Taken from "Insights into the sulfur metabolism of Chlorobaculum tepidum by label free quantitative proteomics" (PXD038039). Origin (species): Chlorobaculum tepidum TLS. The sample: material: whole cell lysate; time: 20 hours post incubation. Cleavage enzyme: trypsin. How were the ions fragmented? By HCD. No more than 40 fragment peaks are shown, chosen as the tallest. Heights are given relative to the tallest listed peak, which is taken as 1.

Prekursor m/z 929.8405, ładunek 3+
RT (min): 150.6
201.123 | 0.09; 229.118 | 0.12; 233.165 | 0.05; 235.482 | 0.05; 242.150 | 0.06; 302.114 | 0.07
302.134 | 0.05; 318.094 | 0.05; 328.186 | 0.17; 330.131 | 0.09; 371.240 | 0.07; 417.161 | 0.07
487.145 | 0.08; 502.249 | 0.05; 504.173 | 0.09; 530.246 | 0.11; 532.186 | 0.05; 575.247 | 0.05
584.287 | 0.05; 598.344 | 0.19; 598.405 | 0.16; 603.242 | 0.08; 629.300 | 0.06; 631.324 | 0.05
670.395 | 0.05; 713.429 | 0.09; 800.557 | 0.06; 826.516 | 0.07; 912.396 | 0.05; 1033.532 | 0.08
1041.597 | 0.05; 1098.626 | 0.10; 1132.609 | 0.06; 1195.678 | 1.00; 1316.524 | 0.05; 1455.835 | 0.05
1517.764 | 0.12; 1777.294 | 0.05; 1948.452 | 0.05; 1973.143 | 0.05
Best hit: VKGGM(+15.99)TVSLSGVEAFLPGSQIDVKPVR
Estimated probability: 90%
Also possible: none in contention
Modified residues: oxidation on M5; Theoretical neutral mass: 2786.5001 Da; Error: -0.1 ppm; Bond coverage: 11 of 26; Precursor neutral mass: 2786.500 Da; Stretches of unproven order: V1-G11, F15-L16, S19-Q20, V23-K24, P25-R27
Ion assignments: 1195.68 -> y11, 598.34 -> y11(2+), 328.19 -> int. IDV, 598.41 -> y5, 229.12 -> int. VE, 1098.63 -> y10, 713.43 -> y6, 201.12 -> int. TV, 1033.53 -> b11, 371.24 -> y3, 826.52 -> y7, 242.15 -> int. QI, 1132.61 -> b12, 1455.84 -> y13, 1041.60 -> y9, 631.32 -> b13(2+)